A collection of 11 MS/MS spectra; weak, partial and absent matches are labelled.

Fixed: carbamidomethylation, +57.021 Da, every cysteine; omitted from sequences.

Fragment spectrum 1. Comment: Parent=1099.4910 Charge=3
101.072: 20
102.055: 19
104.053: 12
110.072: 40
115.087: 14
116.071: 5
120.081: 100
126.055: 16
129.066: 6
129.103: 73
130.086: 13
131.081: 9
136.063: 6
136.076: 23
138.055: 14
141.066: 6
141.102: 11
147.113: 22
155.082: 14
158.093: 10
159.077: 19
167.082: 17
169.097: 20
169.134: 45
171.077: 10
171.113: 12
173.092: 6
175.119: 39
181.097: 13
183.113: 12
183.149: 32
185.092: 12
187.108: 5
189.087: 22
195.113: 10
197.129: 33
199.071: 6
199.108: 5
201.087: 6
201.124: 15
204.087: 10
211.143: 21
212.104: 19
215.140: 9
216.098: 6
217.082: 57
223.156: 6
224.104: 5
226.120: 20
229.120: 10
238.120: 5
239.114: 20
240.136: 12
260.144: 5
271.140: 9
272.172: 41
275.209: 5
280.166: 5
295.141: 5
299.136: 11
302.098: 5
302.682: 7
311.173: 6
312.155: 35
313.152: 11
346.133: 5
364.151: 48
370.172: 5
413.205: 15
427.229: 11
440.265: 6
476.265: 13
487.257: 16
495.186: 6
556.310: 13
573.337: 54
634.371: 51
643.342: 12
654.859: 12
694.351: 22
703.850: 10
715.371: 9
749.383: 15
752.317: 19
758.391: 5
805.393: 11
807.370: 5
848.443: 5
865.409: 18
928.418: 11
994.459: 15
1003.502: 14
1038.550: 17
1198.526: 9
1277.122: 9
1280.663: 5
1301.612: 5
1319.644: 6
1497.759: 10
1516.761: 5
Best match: SEFMKELEGDEAGTGTPVDTSSVTSS[Phospho]PSNKK via the M+1 peak (unlikely); SEFMKELEGDEAGTGTPVDTSS[Phospho]VTSSPSNKK via the M+1 peak (unlikely); SEFMKELEGDEAGTGTPVDTS[Phospho]SVTSSPSNKK via the M+1 peak (unlikely); SEFMKELEGDEAGTGTPVDT[Phospho]SSVTSSPSNKK via the M+1 peak (unlikely)
Peak identities under the best match:
immonium E 102.055
immonium M 104.053
immonium F 120.081
y1-18 129.103
y1-17 130.086
y1 147.113
a2 189.087
b2-18 199.071
GTG internal 216.098
b2 217.082
y2 275.209
PSN internal 299.136
EGD internal 302.098
PVD internal 312.155
b3-18 346.133
b3 364.151
TPVD internal 413.205
PSNK internal 427.229
b4 495.186
y5-17 556.310
y5 573.337
b6 752.317
y15-98^2 758.391
y15^2 807.370
b7 865.409
y8 928.418
b8 994.459
y13-98 1319.644

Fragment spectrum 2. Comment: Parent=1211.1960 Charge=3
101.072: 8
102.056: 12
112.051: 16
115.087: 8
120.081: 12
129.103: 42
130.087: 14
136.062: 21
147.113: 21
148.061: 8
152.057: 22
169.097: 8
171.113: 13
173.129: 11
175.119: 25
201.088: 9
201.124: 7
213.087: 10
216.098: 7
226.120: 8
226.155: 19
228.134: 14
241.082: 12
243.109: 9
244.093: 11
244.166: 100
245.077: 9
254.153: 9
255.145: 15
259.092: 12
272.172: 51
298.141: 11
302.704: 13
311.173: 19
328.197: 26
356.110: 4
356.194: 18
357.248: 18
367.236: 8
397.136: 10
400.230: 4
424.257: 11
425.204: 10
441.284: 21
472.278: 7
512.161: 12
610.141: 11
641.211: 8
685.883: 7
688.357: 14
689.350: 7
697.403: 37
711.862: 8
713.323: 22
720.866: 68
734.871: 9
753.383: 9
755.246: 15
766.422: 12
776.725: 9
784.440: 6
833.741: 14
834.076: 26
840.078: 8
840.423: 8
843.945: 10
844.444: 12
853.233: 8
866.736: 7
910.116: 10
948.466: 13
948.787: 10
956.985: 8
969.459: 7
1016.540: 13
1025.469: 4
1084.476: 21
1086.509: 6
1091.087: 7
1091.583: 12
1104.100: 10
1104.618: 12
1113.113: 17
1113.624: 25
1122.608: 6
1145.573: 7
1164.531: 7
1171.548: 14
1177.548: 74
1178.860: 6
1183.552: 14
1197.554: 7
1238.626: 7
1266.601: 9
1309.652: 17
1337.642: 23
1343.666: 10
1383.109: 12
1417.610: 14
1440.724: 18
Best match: GIGAGDSRPGAS[Phospho]LGAAPDSDDEN[Deamidated]PPTESQLSEDLPK (possible); GIGAGDSRPGASLGAAPDS[Phospho]DDENPPTESQLSEDLPK via the M+1 peak (unlikely); GIGAGDSRPGAS[Phospho]LGAAPDSDDENPPTESQLSEDLPK via the M+1 peak (unlikely)
Peak identities under the best match:
immonium Q 101.072
immonium E 102.056
y1-18 129.103
y1-17 130.087
y1 147.113
b2 171.113
PGA internal 226.120
y2-18 226.155
b3 228.134
AGD internal 244.093
y2 244.166
a5 328.197
b5 356.194
y3 357.248
PPTE internal 425.204
y4 472.278
y6 688.357
y13-18^2 711.862
y13^2 720.866
y10 1145.573
y12 1343.666
y13 1440.724

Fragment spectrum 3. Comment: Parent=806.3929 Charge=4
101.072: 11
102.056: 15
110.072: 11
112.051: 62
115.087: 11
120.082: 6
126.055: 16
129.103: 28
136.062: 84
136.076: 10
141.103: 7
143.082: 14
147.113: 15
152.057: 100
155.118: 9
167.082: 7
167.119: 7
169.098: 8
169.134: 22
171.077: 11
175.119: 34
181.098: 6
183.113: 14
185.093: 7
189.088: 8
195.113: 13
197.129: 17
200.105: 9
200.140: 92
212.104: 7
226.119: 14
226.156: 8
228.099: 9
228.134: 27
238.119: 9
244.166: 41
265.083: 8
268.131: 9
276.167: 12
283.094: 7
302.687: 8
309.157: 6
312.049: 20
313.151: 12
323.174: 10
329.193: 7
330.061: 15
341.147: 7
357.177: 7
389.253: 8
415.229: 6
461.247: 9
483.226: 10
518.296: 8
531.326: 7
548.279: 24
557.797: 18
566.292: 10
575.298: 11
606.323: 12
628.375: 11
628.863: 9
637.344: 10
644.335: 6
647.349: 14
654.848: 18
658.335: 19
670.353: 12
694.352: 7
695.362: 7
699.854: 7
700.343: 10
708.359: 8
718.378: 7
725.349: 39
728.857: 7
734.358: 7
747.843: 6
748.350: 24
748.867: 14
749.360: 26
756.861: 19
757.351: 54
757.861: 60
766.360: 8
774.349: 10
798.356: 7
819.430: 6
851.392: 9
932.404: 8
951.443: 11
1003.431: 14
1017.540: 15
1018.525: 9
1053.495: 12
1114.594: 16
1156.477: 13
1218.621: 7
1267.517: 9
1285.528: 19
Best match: AASTSTPPPQQMS[Phospho]ARPPQPPPPTTAVSASQR via the M+1 peak (unlikely); AASTST[Phospho]PPPQQMSARPPQPPPPTTAVSASQR via the M+1 peak (unlikely); AAS[Phospho]TSTPPPQQMSARPPQPPPPTTAVSASQR via the M+1 peak (unlikely); AASTS[Phospho]TPPPQQMSARPPQPPPPTTAVSASQR via the M+1 peak (unlikely)
Peak identities under the best match:
immonium Q 101.072
a2 115.087
b2 143.082
y1 175.119
b3-18 212.104
b4-18 313.151
y4 461.247
y5 548.279
y11^2 557.797
y12^2 606.323
y6 647.349
y13^2 654.848
y7 718.378
y28^4 748.867
y8 819.430
y10 1017.540
y11 1114.594

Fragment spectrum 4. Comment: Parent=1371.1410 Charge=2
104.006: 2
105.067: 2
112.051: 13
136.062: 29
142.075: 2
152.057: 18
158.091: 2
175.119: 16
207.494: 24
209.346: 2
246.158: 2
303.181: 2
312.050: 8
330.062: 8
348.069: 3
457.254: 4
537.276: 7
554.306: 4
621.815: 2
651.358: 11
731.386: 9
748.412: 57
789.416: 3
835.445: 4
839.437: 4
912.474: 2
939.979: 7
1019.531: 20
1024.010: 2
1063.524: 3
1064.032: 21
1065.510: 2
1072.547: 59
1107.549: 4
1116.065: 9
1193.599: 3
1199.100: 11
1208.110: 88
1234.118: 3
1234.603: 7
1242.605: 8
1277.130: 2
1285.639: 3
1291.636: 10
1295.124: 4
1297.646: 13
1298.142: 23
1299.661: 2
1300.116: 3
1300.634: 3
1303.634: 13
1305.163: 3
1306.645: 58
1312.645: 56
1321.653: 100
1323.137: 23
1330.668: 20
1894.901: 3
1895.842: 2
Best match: ASS[Phospho]PSSPPAGGSTGVSSARPSSPPPPGGAR via the M+1 peak (likely); ASSPS[Phospho]SPPAGGSTGVSSARPSSPPPPGGAR via the M+1 peak (unlikely)
Peak identities under the best match:
y1-17 158.091
y1 175.119
y2 246.158
y3 303.181
y5 457.254
y6-17 537.276
y6 554.306
y7 651.358
y8-17 731.386
y8 748.412
y9 835.445
y18^2 839.437
y21^2 939.979
y11 1019.531
y23^2 1024.010
y24-17^2 1064.032
y24^2 1072.547
y25-17^2 1107.549
y25^2 1116.065
y27-18^2 1199.100
y27^2 1208.110
b29-98^2 1234.603
y28-98^2 1242.605
parent-98^2 1321.653
b22-98 1894.901

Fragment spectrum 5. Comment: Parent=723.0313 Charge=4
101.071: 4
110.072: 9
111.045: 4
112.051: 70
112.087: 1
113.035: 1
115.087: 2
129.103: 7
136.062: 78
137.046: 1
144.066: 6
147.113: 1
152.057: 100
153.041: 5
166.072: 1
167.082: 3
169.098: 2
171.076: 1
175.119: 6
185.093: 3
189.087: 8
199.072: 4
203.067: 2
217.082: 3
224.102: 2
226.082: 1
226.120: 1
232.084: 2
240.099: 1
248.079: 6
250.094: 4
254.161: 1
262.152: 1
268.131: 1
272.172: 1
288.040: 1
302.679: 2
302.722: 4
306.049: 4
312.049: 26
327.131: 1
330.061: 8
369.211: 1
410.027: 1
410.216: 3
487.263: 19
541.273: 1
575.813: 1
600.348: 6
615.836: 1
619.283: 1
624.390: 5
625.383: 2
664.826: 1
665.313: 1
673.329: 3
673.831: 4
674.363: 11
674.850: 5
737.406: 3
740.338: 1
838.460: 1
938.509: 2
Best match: DTQES[Phospho]RPESENDS[Phospho]GDDTQHLPQSR via the M+1 peak (unlikely); DTQESRPES[Phospho]ENDS[Phospho]GDDTQHLPQSR via the M+1 peak (unlikely); DTQES[Phospho]RPES[Phospho]ENDSGDDTQHLPQSR via the M+1 peak (unlikely)
Peak identities under the best match:
immonium Q 101.071
immonium H 110.072
immonium R-17 112.087
y1 175.119
a2 189.087
b2-18 199.072
b2 217.082
y2 262.152
b3-18 327.131
y6^2 369.211
y4 487.263
y9^2 541.273
y5 600.348
y6 737.406

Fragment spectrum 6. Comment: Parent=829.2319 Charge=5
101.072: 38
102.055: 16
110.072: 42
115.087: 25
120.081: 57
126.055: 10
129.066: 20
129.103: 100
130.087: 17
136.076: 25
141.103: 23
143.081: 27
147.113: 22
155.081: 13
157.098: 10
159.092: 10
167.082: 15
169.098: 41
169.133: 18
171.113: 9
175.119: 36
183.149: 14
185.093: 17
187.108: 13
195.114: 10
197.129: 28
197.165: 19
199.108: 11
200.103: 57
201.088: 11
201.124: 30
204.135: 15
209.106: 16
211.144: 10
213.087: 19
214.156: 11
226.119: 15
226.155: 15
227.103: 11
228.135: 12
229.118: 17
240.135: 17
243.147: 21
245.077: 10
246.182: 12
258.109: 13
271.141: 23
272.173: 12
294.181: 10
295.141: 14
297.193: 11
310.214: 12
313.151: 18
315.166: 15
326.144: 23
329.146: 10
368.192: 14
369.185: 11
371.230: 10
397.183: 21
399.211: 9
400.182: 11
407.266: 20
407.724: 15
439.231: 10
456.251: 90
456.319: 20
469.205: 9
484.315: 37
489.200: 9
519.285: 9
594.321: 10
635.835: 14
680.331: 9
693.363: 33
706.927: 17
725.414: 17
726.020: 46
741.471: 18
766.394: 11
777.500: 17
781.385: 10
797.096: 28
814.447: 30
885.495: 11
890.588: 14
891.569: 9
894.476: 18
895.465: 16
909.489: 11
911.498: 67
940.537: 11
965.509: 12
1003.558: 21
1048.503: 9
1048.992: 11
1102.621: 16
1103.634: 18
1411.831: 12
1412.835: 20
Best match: KIEIPPVLPDFEPAKAPS[Phospho]PAPKPASTASPSQPPATQVNGK via the M+2 peak (unlikely); KIEIPPVLPDFEPAKAPS[Phospho]PAPKPASTASPSQ[Deamidated]PPATQVNGK via the M+1 peak (unlikely); KIEIPPVLPDFEPAKAPSPAPKPASTAS[Phospho]PSQPPATQVNGK via the M+2 peak (unlikely)
Peak identities under the best match:
immonium Q 101.072
immonium E 102.055
immonium F 120.081
y1-18 129.103
y1-17 130.087
y1 147.113
y2-17 187.108
y2 204.135
VNG internal 271.141
PPV internal 294.181
PSQ-18 internal 295.141
PAK internal 297.193
PVL internal 310.214
PSQ internal 313.151
y6-17^2 315.166
b3 371.230
y8-17^2 399.211
SPSQ internal 400.182
IPPV internal 407.266
y8^2 407.724
y9^2 456.251
a4 456.319
b4 484.315
PDFE internal 489.200
b7 777.500
y8 814.447
b8 890.588
y9-17 894.476
y9 911.498

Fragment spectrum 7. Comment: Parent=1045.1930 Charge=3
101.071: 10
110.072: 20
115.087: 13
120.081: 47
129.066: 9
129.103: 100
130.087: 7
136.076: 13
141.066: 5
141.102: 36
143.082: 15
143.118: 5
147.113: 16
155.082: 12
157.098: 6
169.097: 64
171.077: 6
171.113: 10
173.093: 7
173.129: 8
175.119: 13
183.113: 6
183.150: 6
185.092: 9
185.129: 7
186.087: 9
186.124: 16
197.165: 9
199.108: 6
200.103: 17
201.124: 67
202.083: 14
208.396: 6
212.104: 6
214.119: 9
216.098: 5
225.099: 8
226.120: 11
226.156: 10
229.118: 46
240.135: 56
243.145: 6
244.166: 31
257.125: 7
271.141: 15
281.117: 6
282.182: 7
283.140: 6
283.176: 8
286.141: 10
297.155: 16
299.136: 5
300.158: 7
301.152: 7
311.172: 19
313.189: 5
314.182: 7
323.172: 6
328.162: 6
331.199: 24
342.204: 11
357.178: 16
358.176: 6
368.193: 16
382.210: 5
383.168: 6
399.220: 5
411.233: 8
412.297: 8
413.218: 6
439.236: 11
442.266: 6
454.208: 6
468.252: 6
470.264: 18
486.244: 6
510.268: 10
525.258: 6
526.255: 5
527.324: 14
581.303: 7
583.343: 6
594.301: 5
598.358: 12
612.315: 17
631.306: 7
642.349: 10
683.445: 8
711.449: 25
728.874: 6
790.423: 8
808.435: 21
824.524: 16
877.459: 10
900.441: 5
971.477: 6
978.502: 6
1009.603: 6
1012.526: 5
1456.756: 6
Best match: KLGLDAILGQSSTAVSNTDGKTS[Phospho]PVGSHSPK via the M+1 peak (probable)
Monoisotopic mass: 3131.5500 Da; Bond coverage: 13 of 30
Peak identities:
immonium Q 101.071
immonium H 110.072
y1-18 129.103
y1-17 130.087
b3-18^2 141.102
y1 147.113
y3-18^2 157.098
y4-17^2 226.120
y2-18 226.156
y2 244.166
b3-17 282.182
VSN-18 internal 283.140
GLD internal 286.141
LDA internal 300.158
VSN internal 301.152
y3-18 313.189
y3 331.199
GLDA internal 357.178
b4 412.297
y9-98^2 439.236
y4 468.252
b5 527.324
b12-18^2 583.343
y6-18 594.301
b6 598.358
y6 612.315
y12^2 631.306
a7 683.445
b7 711.449
y8-18 790.423
y8 808.435
b8 824.524
y9-98 877.459
y10-98 978.502
b10 1009.603

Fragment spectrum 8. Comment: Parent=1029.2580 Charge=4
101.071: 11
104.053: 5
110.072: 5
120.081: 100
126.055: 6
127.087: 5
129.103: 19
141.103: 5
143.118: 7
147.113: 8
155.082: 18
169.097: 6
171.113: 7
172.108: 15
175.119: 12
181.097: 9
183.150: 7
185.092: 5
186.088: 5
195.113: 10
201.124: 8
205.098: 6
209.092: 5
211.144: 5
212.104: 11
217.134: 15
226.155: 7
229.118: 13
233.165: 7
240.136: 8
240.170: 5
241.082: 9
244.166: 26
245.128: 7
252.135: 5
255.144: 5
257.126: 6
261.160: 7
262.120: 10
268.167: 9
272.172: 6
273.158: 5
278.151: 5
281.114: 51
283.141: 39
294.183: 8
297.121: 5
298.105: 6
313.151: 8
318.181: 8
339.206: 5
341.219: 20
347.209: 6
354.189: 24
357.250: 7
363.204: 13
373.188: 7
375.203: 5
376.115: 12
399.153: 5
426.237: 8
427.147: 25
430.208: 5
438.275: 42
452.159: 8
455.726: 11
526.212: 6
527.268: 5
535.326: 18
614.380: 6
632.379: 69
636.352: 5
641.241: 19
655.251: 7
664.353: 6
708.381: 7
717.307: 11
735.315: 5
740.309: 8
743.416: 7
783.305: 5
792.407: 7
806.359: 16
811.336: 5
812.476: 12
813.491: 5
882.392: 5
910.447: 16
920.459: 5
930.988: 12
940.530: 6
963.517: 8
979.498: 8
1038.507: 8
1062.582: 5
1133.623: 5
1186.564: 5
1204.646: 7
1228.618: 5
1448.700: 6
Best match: RNT[Phospho]PSVAPLTSPFPGQPGIASPPPAGPFQQGAPT[Phospho]PPPPPK via the M+1 peak (likely)
Peak identities:
immonium Q 101.071
immonium F 120.081
y1-18 129.103
y1 147.113
y3^2 171.113
y2-18 226.155
y2 244.166
QGA internal 257.126
y5^2 268.167
PGQ internal 283.141
PGIA internal 339.206
y3 341.219
b3-98 354.189
PPPA internal 363.204
PFQ internal 373.188
PGIAS internal 426.237
FPGQ internal 430.208
y4 438.275
y8^2 455.726
y5 535.326
y6 632.379
b7-98 708.381
b6-18 717.307
b6 735.315
b7 806.359
y8-98 812.476
y8 910.447
y10-98 940.530
y19^2 979.498
y10 1038.507
b11-18 1186.564
b13 1448.700

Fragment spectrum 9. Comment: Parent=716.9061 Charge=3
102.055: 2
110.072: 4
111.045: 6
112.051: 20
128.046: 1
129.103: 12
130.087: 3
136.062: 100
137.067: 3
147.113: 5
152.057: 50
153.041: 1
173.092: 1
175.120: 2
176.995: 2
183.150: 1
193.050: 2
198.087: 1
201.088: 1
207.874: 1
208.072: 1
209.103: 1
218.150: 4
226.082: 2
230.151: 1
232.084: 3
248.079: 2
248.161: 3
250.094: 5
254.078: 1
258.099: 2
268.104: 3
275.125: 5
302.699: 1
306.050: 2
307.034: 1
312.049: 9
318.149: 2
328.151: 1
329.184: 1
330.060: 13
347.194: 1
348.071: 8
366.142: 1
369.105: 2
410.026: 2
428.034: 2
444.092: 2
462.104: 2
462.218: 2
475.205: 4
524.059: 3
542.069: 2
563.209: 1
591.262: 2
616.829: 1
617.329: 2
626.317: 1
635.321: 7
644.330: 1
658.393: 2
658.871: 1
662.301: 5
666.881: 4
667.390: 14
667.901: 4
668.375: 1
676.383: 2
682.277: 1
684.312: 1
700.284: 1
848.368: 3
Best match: HHAES[Phospho]SSSS[Phospho]DDGEAEDEAK via the M+1 peak (unlikely); HHAESS[Phospho]SSS[Phospho]DDGEAEDEAK via the M+1 peak (unlikely); HHAESSS[Phospho]SS[Phospho]DDGEAEDEAK via the M+1 peak (unlikely); HHAESSSS[Phospho]S[Phospho]DDGEAEDEAK via the M+1 peak (unlikely)
Peak identities under the best match:
immonium E 102.055
immonium H 110.072
y1-18 129.103
y1-17 130.087
y1 147.113
y2 218.150
b2 275.125
b3-18 328.151
y3-18 329.184
y3 347.194
y4 462.218
b4 475.205
y5 591.262
y6 662.301
y8 848.368

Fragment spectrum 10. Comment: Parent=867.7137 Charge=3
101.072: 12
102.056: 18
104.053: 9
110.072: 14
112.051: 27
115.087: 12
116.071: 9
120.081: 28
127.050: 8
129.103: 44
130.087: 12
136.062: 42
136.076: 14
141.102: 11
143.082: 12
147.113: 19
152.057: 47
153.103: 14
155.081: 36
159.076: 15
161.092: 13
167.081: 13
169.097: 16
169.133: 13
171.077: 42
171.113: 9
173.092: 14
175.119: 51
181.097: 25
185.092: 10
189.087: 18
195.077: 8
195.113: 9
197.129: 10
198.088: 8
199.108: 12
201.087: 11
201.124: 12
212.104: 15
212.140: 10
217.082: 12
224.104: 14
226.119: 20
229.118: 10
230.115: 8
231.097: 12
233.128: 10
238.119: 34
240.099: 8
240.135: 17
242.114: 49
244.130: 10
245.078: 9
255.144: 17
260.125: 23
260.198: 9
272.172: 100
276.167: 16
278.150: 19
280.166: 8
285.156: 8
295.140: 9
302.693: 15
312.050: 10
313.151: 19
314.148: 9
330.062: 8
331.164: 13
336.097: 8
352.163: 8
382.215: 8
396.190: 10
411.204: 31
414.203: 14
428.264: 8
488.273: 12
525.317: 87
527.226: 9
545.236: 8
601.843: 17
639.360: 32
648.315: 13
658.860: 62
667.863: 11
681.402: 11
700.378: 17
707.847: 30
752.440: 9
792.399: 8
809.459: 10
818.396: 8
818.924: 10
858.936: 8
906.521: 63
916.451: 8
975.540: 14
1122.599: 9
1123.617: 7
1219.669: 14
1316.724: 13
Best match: TSAATMSSNPGT[Phospho]PPFS[Phospho]PGLNPGVPR via the M+1 peak (possible); TSAATMSS[Phospho]NPGTPPFS[Phospho]PGLNPGVPR via the M+1 peak (unlikely); TSAATMS[Phospho]SNPGTPPFS[Phospho]PGLNPGVPR via the M+1 peak (unlikely); TSAAT[Phospho]MSSNPGTPPFS[Phospho]PGLNPGVPR via the M+1 peak (unlikely)
Peak identities under the best match:
immonium M 104.053
AA-28 internal 115.087
immonium F 120.081
AA internal 143.082
PG internal 155.081
SA internal 159.076
a2 161.092
VP-28 internal 169.133
b2-18 171.077
GL internal 171.113
AT internal 173.092
y1 175.119
b2 189.087
PP internal 195.113
VP internal 197.129
NP internal 212.104
AAT-18 internal 226.119
SAA internal 230.115
b3-18 242.114
AAT internal 244.130
y2-17 255.144
b3 260.125
y2 272.172
GLN internal 285.156
b4-18 313.151
b4 331.164
PGT[Phospho] internal 336.097
b5-18 414.203
y4 428.264
y10-98^2 488.273
y5 525.317
b6-18 545.236
y6 639.360
y13-98^2 658.860
y13^2 707.847
y7 752.440
y8 809.459
y9 906.521
y10-98 975.540
y11-98 1122.599
y12-98 1219.669
y13-98 1316.724

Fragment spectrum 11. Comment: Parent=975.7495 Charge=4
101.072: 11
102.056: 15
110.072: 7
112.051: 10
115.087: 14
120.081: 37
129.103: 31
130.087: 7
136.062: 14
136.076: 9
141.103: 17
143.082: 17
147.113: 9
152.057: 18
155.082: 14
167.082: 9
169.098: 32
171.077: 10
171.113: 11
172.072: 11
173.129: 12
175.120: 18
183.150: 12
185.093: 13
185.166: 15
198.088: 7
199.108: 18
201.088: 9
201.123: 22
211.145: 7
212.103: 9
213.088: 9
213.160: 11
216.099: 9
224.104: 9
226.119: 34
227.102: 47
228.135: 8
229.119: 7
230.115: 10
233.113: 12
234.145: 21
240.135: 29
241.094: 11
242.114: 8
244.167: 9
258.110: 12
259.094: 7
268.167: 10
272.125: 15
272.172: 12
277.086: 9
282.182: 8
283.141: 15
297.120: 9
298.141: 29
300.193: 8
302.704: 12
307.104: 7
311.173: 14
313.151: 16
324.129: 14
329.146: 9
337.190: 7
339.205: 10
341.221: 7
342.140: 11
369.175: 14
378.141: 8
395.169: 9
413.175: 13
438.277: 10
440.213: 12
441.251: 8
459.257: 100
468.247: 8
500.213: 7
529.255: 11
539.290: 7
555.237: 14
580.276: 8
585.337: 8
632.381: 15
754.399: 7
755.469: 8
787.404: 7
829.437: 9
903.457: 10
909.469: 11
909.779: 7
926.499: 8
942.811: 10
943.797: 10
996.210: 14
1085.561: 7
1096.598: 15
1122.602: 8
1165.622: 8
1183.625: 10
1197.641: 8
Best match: GNS[Phospho]TASTTLPIQQRPATATTNKPNGITPAVAEAVPQSK via the M+2 peak (unlikely); GNSTASTT[Phospho]LPIQQRPATATTNKPNGITPAVAEAVPQSK via the M+2 peak (unlikely); GNST[Phospho]ASTTLPIQQRPATATTNKPNGITPAVAEAVPQSK via the M+2 peak (unlikely); GNSTAS[Phospho]TTLPIQQRPATATTNKPNGITPAVAEAVPQSK via the M+2 peak (unlikely)
Peak identities under the best match:
immonium Q 101.072
immonium E 102.056
y1-18 129.103
y1-17 130.087
y1 147.113
b2 172.072
y2 234.145
b3-98 241.094
b4-98 342.140
b5-98 413.175
y4 459.257
b6-98 500.213
y8 829.437
y11 1096.598
y12 1197.641

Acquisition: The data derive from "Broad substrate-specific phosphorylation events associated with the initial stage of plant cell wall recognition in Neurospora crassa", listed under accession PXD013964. The sample was prepared from Neurospora crassa. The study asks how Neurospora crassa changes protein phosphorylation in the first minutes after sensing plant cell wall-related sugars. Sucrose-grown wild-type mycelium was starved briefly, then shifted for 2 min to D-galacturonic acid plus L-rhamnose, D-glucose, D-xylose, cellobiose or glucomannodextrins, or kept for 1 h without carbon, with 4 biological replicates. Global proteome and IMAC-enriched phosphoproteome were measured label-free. Cleaved with trypsin. Run on Q Exactive.